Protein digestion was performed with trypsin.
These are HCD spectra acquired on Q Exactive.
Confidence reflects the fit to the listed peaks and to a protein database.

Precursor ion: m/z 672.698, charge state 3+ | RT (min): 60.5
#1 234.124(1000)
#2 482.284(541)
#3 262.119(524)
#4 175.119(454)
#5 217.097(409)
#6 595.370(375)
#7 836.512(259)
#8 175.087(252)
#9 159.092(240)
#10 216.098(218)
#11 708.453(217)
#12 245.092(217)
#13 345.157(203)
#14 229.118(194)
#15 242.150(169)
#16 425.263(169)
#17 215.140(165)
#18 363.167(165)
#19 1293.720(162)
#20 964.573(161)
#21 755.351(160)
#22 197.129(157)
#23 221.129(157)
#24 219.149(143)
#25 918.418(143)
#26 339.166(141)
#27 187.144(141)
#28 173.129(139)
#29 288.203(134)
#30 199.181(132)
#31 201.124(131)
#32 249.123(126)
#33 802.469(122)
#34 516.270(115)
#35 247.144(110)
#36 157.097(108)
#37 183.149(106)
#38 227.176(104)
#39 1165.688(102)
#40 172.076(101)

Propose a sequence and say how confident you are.
NFNTFVESLQQLIGHIR [very high]

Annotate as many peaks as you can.
- internal-SL-CO, 173.13
- y1, 175.12
- internal-LI-CO, 199.18
- internal-SL, 201.12
- internal-NT, 216.10
- internal-FV-CO, 219.15
- internal-TF-CO, 221.13
- internal-LI, 227.18
- internal-VE, 229.12
- a2, 234.12
- internal-LQ, 242.15
- b2-NH3, 245.09
- internal-FV, 247.14
- internal-TF, 249.12
- b2, 262.12
- y2, 288.20
- internal-FNT-H2O, 345.16
- internal-FNT, 363.17
- y3, 425.26
- y4, 482.28
- y5, 595.37
- y6, 708.45
- y7, 836.51
- y8, 964.57
- y11, 1293.72

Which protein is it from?
Methyl-accepting chemotaxis protein (ERJ77_07955, A0AAW4BA91), residues 337 to 353; it is shared, with other genes numbering 4.

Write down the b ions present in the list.
b2.

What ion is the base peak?
That peak, m/z 234.124, is a2: the first 2 residues (NF), charge 1+, minus CO.

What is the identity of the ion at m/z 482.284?
You are looking at y4 at m/z 482.284, which corresponds to the last 4 residues (GHIR), charge 1+.